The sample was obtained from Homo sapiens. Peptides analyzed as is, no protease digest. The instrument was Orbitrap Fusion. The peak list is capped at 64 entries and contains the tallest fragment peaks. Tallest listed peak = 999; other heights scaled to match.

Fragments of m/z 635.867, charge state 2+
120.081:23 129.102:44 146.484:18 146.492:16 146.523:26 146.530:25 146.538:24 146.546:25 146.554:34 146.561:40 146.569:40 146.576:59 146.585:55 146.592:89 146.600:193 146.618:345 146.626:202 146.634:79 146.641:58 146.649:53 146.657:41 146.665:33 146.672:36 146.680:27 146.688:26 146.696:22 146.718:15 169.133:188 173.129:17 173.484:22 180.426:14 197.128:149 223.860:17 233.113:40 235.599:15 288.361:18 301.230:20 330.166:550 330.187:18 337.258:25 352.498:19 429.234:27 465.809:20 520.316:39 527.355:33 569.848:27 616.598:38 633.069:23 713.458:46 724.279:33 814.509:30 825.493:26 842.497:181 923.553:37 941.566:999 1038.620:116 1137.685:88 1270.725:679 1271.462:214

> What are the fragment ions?
| m/z | ion |
|---|---|
| 233.113 | y2 +VD |
| 330.166 | y3 +P |
| 429.234 | y4 +V |
| 527.355 | b5 |
| 713.458 | b7 +SV |
| 842.497 | b8 +E |
| 941.566 | b9 +V |
| 1038.620 | b10 +P |
| 1137.685 | b11 +V |
| 337.258 | b3-18 |
| 923.553 | b9-18 |
| 1270.725 | prec |

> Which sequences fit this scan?
KLLTASVEVPVD
Est. probability: 99%

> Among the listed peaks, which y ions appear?
y2, y3 and y4.

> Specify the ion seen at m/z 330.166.
The peak at m/z 330.166 is the ion y3, which here means the last 3 residues (PVD), charge 1+.

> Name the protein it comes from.
Protein Niban 1 (NIBAN1, Q9BZQ8), residues 714 to 725.

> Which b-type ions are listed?
b5, b7, b8, b9, b10 and b11.